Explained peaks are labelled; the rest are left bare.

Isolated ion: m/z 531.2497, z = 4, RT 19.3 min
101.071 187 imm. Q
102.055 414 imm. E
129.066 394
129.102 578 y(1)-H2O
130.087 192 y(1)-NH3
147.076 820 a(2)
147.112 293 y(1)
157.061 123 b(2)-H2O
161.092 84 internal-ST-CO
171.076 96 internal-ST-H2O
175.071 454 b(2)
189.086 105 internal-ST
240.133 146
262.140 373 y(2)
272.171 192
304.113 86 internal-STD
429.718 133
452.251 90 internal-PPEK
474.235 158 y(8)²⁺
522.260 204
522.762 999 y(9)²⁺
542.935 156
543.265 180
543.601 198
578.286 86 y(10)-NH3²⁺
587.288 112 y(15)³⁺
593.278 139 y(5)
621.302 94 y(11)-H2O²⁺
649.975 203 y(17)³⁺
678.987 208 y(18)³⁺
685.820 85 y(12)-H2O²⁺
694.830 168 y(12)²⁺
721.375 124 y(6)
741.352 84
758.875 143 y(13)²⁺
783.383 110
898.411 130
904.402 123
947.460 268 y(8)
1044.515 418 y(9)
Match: SSSTDQKESQPPEKTTEDK
Probability: 99%
Lower-ranked matches: -
Elemental formula: C85H140N24O39
Theoretical neutral mass: 2120.9710 Da
From protein: Neurofilament heavy polypeptide (Nefh, P19246)
Species: Mus musculus
Residues whose order the peaks leave open: S3-T4, D5-Q6, E8-Q10, P12-E13, T15-E17

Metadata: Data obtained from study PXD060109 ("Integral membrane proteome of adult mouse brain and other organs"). The sample was obtained from Mus musculus. Sample conditions: genotype: wild type; material: forebrain; extract: integral membrane fraction (carbonate-extracted); time: adult. Digested with trypsin.